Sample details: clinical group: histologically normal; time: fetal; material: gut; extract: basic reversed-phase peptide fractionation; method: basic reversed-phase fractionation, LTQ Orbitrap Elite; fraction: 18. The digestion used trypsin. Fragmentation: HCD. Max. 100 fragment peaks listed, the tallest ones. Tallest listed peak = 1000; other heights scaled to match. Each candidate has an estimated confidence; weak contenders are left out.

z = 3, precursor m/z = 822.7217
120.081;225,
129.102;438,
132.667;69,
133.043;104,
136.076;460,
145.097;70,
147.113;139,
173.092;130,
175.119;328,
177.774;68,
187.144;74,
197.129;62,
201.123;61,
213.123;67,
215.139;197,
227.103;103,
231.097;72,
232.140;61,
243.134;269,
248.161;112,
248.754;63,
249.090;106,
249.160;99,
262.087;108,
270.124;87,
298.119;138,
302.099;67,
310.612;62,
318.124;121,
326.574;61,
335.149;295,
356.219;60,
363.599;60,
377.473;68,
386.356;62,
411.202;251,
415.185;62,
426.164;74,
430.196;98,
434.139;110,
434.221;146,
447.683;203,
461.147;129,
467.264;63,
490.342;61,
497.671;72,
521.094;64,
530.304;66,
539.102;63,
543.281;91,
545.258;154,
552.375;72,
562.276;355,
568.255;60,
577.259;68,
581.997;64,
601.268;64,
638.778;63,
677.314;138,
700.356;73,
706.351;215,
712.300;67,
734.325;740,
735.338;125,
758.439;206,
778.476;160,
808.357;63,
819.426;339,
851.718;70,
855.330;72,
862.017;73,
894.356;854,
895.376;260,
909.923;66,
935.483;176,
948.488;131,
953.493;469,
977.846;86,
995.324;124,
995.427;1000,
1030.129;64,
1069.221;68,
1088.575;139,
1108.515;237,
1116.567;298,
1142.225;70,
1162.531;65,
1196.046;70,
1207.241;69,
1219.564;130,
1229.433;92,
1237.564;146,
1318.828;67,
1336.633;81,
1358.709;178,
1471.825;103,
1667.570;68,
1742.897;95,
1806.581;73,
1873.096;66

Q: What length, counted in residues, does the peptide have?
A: Length: 20 residues.

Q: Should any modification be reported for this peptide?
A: Yes. Reportable: cyclisation to pyroglutamate on the N-terminus, carbamidomethylation on C14 and carbamidomethylation on C19.

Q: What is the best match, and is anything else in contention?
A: [Gln->pyro-Glu]-QWIEGDKLYLELTC[Carbamidomethyl]GDQVC[Carbamidomethyl]R (confidence 99%)

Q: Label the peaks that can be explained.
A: 175.12 y1 +R, 335.15 y2 +C[Carbamidomethyl], 434.22 y3 +V, 562.28 y4 +Q, 734.33 y6 +GD, 894.36 y7 +C[Carbamidomethyl], 447.68 y7^2, 298.12 b2 +[Gln->pyro-Glu]-QW, 411.20 b3 +I, 712.30 b6 +EGD, 318.12 y2-NH3, 545.26 y4-NH3, 270.12 a2, 302.10 int. EGD, 356.22 int. LEL, 415.19 int. IEGD, 430.20 int. EGDK, 461.15 int. C[Carbamidomethyl]GDQ, 133.04 imm C(cam), 136.08 imm Y

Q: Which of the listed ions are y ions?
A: y1, y2, y3, y4, y6 and y7.

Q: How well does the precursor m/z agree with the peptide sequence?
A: We calculate m/z 822.7191, so the error is +3.1 ppm.

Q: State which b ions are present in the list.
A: b2, b3 and b6.